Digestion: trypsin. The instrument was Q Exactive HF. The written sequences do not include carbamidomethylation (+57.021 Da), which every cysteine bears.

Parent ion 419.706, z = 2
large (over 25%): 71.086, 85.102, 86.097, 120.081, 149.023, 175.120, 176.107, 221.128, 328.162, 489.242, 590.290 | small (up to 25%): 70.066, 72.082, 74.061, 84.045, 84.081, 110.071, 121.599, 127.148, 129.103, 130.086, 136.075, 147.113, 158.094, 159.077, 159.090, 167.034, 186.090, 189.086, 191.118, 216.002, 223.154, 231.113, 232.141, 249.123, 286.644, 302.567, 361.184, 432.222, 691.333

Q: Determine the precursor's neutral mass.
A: It is 837.397 Da, since (m/z − 1.00728) × 2 gives that value.

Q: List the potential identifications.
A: {"FTTGAEGR": "99%"}

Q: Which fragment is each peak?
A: 74.06 (imm. T), 84.05 (imm. E-H2O), 120.08 (imm. F), 158.09 (y1-NH3), 175.12 (y1), 221.13 (a2), 231.11 (b2-H2O), 232.14 (y2), 249.12 (b2), 286.64 (y6-H2O^2), 361.18 (y3), 432.22 (y4), 489.24 (y5), 590.29 (y6), 691.33 (y7)